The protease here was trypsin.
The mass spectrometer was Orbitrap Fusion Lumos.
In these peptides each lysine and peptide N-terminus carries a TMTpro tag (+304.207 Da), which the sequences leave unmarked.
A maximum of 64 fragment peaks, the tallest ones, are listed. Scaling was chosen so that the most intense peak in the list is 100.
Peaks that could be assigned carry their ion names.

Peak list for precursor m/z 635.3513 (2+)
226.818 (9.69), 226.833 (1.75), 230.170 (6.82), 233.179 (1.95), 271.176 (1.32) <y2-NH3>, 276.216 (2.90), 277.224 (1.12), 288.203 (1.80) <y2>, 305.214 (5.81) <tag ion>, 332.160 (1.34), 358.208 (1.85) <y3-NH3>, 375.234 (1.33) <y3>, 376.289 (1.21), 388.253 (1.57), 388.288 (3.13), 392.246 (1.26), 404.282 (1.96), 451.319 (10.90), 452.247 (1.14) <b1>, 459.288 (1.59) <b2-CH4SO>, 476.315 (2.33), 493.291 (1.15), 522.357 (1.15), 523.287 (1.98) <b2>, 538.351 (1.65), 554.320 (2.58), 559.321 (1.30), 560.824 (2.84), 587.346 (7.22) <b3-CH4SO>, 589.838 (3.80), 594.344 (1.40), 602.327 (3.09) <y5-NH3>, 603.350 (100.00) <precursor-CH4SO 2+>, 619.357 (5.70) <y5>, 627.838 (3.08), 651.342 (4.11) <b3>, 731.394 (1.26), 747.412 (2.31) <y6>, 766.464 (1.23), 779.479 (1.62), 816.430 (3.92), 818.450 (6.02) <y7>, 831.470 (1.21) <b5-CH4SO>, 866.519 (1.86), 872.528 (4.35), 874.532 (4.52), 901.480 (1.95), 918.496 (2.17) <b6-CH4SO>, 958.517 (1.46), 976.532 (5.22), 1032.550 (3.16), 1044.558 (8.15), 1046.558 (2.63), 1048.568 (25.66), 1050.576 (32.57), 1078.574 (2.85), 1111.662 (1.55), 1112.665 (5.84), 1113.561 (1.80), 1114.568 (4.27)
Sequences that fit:
#1 M[Oxidation]AQPFSLR (very likely, 90%)
Modifications: oxidation on M1
Elemental formula: C50[13C]7H93N13[15N]2O15S
Precursor mass error: +0.7 ppm
Share of listed intensity explained: 45%
Neutral mass: 1268.688 Da
Order not shown by the fragments: P4-F5, L7-R8